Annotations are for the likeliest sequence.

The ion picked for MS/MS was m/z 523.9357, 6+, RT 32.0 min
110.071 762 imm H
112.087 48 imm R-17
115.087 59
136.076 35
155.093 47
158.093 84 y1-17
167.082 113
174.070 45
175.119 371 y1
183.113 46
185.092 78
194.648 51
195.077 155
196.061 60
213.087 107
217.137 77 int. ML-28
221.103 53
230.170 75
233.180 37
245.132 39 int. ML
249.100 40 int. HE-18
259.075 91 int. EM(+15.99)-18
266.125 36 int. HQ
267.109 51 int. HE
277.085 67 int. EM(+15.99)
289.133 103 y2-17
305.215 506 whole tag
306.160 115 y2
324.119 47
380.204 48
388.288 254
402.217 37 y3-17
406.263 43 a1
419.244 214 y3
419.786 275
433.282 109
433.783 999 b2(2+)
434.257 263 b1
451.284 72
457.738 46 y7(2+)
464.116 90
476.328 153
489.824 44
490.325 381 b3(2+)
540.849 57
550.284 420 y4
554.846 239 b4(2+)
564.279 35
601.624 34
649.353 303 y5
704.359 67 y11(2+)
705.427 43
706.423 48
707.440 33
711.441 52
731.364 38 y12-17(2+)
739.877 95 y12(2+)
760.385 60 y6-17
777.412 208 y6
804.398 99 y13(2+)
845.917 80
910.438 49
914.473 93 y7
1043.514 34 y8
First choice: (+304.21)-EK(+304.21)LEM(+15.99)EM(+15.99)EAARHEHQVMLMR [confident]
Modified residues: a TMTpro tag on the N-terminus, a TMTpro tag on K2, oxidation on M5 and oxidation on M7; Calculated monoisotopic mass: 3137.5739 Da; Precursor mass error: -1.1 ppm; Share of listed intensity explained: 71%; Bond coverage: 15 of 19; Source protein: Non-POU domain-containing octamer-binding protein (NONO, Q15233); Organism: Homo sapiens

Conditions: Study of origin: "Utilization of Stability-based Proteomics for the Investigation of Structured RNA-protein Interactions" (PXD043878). This one is from Homo sapiens. The sample: strain: LNCaP; material: nuclear lysate. Proteolysis: trypsin. The fragmentation method was HCD, and the measurements were made on Orbitrap Exploris 480.